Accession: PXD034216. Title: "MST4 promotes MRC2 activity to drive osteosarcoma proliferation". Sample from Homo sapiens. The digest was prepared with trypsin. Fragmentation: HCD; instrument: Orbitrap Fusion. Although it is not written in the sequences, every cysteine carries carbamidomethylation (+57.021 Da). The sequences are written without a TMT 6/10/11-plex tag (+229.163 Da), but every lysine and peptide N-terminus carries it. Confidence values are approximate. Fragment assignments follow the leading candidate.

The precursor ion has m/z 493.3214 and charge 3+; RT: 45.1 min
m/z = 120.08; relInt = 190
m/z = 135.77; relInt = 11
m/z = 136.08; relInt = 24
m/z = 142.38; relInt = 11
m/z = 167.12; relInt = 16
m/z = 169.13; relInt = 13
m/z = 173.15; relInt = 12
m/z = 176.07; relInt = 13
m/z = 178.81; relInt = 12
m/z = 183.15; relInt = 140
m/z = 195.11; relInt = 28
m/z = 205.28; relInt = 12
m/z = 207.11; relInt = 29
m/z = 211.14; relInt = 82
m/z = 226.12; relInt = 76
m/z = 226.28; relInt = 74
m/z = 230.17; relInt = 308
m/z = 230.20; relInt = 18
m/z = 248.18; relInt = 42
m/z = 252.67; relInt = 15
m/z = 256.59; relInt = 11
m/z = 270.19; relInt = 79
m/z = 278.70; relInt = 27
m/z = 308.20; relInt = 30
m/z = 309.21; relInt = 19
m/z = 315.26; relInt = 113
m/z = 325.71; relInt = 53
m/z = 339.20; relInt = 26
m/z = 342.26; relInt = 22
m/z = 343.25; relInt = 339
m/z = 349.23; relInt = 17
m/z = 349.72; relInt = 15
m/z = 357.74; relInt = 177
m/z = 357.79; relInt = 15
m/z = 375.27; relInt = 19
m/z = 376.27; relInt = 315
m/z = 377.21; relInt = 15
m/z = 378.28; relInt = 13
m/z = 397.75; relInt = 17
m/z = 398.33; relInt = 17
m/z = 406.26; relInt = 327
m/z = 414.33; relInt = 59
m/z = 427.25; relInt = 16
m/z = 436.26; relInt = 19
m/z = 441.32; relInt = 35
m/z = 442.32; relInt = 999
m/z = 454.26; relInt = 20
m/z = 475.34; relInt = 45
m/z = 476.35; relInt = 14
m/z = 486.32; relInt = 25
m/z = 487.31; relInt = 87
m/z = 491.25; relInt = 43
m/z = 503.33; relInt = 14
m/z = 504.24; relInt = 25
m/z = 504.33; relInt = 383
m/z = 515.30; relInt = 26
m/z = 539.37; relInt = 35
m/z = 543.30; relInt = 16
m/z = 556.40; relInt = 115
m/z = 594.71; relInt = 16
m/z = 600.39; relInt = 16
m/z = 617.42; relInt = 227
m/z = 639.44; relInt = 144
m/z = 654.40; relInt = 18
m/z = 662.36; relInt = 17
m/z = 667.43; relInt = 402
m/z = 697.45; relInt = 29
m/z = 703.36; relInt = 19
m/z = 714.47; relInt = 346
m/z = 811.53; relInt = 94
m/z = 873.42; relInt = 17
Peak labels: {"y1+": 376.27, "y2+": 504.33, "y2++": 252.67, "y3+": 617.42, "y3++": 309.21, "y4+": 714.47, "y4++": 357.74, "y5+": 811.53, "y5++": 406.26, "b1+": 343.25, "b2+": 442.32, "b3+": 539.37, "b4+": 667.43, "y2-H2O+": 486.32, "y3-NH3+": 600.39, "y4-NH3+": 697.45, "y4-NH3++": 349.23, "y5-NH3++": 397.75, "a1+": 315.26, "a2+": 414.33, "a4+": 639.44, "internal PP-CO": 167.12, "internal PL-CO": 183.15, "internal PP": 195.11, "internal PL": 211.14, "internal PQ": 226.12, "internal PPL": 308.20, "internal PLQ": 339.20, "internal QPPL": 436.26, "whole tag": 230.17}
What it could be:
#1 IVPQPPLQK [very high, 99%]
Formula: C64[13C]8H122N14[15N]2O16
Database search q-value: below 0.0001
Protein: Protein transport protein Sec24B (SEC24B, O95487)
Organism: Homo sapiens
Measured neutral mass: 1476.942 Da